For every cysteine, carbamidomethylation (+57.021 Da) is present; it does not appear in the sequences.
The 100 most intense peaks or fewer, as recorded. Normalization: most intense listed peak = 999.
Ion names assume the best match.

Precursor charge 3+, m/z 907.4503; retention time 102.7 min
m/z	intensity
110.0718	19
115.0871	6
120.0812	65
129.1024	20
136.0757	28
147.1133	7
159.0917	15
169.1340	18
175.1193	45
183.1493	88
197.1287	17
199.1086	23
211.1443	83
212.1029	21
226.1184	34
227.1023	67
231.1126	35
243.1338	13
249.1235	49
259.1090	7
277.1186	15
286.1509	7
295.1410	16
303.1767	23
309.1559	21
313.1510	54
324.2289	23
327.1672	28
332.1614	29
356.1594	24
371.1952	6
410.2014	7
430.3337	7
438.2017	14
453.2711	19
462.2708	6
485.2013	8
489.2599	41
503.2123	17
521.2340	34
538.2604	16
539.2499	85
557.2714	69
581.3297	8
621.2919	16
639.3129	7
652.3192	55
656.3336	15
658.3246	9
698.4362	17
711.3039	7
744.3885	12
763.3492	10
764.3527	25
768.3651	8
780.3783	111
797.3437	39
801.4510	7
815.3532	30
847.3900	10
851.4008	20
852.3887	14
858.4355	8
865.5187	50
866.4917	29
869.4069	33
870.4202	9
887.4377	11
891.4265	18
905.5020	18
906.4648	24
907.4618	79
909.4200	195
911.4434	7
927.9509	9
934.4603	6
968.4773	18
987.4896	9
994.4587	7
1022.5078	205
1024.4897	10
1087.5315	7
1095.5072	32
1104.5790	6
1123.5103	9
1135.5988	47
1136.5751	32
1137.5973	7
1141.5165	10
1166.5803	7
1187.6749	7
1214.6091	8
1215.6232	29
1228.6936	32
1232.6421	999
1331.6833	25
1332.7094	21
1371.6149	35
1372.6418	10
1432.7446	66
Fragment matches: 1232.6421 [y9] | 1022.5078 [y7] | 909.4200 [y6] | 780.3783 [y5] | 183.1493 [internal PL-CO] | 211.1443 [internal PL] | 227.1023 [internal PE] | 1432.7446 [y11] | 120.0812 [immonium F] | 652.3192 [y4] | 313.1510 [internal PNT] | 249.1235 [a2] | 1135.5988 [y8] | 175.1193 [y1] | 489.2599 [y3] | 797.3437 [b7-H2O] | 1371.6149 [b12-H2O] | 226.1184 [internal PQ] | 815.3532 [b7] | 1215.6232 [y9-NH3] | 327.1672 [internal TPQ] | 136.0757 [immonium Y] | 356.1594 [b3-H2O] | 303.1767 [y2] | 199.1086 [internal TP] | 324.2289 [internal PLL] | 212.1029 [internal PN] | 309.1559 [internal TPQ-H2O] | 453.2711 [internal PLLE] | 169.1340 [internal VP-CO] | 503.2123 [b4] | 197.1287 [internal VP] | 538.2604 [internal PNTPQ] | 295.1410 [internal PNT-H2O] | 159.0917 [immonium W] | 277.1186 [b2] | 438.2017 [internal PEPN] | 243.1338 [internal LE] | 744.3885 [internal PLLEQY] | 1141.5165 [b10] | 763.3492 [y5-NH3] | 1123.5103 [b10-H2O] | 485.2013 [b4-H2O] | 581.3297 [internal PLLEQ] | 259.1090 [b2-H2O] | 410.2014 [internal PNTP] | 286.1509 [y2-NH3] | 639.3129 [internal PNTPQT] | 371.1952 [internal LEQ]
ID: EFPEPNTPQTFTVPLLEQYWQR [secure, 99%]
Modified residues: none; Chemical formula: C127H182N30O37; Share of listed intensity explained: 73%; Protein: Basement membrane-specific heparan sulfate proteoglycan core protein isoform X32 (LOC409722, A0A7M7MMJ1); Protein positions: 1682-1703; Species: Apis mellifera; Order not shown by the fragments: E1-F2, P3-E4, P5-T7, P8-T10, T12-V13

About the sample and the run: The origin of the sample is Apis mellifera. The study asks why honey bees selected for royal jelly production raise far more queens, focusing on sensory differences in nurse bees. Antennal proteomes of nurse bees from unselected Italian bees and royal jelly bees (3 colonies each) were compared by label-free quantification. The peptides result from digestion with trypsin. Analysis was carried out on Q Exactive.